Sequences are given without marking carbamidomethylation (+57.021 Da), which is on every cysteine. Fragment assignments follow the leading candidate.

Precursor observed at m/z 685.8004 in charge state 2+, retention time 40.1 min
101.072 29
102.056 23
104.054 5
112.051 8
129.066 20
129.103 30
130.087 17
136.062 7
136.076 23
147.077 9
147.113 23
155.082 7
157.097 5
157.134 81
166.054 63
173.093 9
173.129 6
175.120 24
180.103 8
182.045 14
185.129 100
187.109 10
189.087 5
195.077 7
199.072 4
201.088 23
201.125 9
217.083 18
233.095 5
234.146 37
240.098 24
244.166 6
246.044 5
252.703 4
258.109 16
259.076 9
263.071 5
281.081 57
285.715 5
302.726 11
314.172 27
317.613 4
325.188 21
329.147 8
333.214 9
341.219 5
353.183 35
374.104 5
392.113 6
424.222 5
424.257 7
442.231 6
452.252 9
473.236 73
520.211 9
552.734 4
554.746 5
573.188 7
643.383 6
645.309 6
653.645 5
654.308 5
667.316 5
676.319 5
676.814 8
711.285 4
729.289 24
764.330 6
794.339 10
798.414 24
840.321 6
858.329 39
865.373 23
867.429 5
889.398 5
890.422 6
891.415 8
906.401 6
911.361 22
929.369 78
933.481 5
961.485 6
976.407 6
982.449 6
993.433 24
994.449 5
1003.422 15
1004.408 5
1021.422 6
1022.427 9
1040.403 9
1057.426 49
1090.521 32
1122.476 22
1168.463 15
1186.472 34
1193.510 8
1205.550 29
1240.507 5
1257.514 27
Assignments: 166.054 [y1+]; 281.081 [y2+]; 573.188 [y4+]; 729.289 [y5+]; 858.329 [y6+]; 929.369 [y7+]; 1057.426 [y8+]; 1186.472 [y9+]; 1257.514 [y10+]; 185.129 [b2+]; 314.172 [b3+]; 442.231 [b4+]; 798.414 [b7+]; 961.485 [b8+]; 1090.521 [b9+]; 1205.550 [b10+]; 217.083 [y2-CH4SO+]; 263.071 [y2-H2O+]; 392.113 [y3-H2O+]; 711.285 [y5-H2O+]; 794.339 [y6-CH4SO+]; 840.321 [y6-H2O+]; 865.373 [y7-CH4SO+]; 911.361 [y7-H2O+]; 993.433 [y8-CH4SO+]; 1040.403 [y8-NH3+]; 520.211 [y8-H2O++]; 1122.476 [y9-CH4SO+]; 1168.463 [y9-H2O+]; 1193.510 [y10-CH4SO+]; 424.222 [b4-H2O+]; 157.134 [a2+]; 933.481 [a8+]; 173.093 [int. AE-CO]; 201.088 [int. AE]; 240.098 [int. EQ-H2O]; 258.109 [int. EQ]; 329.147 [int. AEQ]; 101.072 [immonium Q]; 102.056 [immonium E]; 104.054 [immonium M]; 136.076 [immonium Y]
Suggested sequence: LAEQAERYEDM[+15.9949]
Est. probability: 99%
PTMs: oxidation on M11 | Chemical formula: C56H87N15O23S | Error: +3.1 ppm | Explained intensity: 63% | Backbone bonds with an ion: 10 of 10 | Neutral mass: 1369.586 Da | Stretches of unproven order: none

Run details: The sample analysed here came from Homo sapiens. Sample conditions: material: saliva; clinical group: healthy; fraction: 3. Dissociation method: HCD.